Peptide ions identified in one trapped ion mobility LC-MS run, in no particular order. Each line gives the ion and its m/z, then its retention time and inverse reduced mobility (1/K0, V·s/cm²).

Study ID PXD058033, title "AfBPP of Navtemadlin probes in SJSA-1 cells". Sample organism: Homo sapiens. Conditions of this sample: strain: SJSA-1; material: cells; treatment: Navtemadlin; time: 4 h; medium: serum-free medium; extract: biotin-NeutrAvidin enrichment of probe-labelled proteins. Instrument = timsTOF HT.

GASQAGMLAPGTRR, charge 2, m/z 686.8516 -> 1/K0 1.017, RT 5.0 min
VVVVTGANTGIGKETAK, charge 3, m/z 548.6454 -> 1/K0 0.920, RT 7.3 min
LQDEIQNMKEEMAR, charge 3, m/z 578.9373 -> 1/K0 0.900, RT 9.8 min
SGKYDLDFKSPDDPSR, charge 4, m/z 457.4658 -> 1/K0 0.864, RT 8.2 min
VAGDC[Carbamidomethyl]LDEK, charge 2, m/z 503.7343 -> 1/K0 0.867, RT 4.1 min
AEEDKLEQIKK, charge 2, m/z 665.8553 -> 1/K0 0.969, RT 4.5 min
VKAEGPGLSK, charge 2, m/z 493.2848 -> 1/K0 0.867, RT 3.6 min
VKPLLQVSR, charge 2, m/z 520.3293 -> 1/K0 0.901, RT 8.0 min
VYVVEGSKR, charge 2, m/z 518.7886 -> 1/K0 0.902, RT 4.0 min
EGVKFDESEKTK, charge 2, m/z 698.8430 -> 1/K0 0.998, RT 4.1 min
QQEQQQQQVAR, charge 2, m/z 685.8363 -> 1/K0 0.940, RT 2.2 min
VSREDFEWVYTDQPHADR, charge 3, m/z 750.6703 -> 1/K0 0.993, RT 11.9 min
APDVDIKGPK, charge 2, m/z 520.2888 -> 1/K0 0.910, RT 5.5 min
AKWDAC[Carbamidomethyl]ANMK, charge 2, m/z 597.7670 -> 1/K0 0.961, RT 5.6 min
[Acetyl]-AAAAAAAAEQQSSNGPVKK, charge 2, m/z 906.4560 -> 1/K0 1.236, RT 8.1 min
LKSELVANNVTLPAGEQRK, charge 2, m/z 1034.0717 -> 1/K0 1.252, RT 8.5 min
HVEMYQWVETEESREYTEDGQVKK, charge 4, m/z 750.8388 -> 1/K0 0.986, RT 12.2 min
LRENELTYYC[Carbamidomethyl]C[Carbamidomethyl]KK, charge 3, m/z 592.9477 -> 1/K0 0.917, RT 6.9 min